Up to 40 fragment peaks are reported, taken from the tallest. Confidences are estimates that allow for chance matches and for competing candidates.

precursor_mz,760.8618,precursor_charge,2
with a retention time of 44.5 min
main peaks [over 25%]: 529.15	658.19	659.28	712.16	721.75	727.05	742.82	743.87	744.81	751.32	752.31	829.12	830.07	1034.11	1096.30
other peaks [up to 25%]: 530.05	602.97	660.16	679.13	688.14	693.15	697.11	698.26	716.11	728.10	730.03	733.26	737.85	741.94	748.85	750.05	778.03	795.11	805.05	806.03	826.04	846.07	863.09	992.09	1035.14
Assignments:
529.15	y5
530.05	y5+i
658.19	y6
716.11	b7
805.05	y7
846.07	b8-17
863.09	b8
992.09	b9
1034.11	y9
1035.14	y9+i
Matches:
1) ANMAVTQFEPADAR | strong
Modifications: none
Matched intensity: 26%
Residues the ladder does not order: A1-V5, T6-Q7, P10-R14

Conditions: Digest: trypsin. The fragmentation method was CID. The fragment scans are low resolution (about ±0.5 m/z).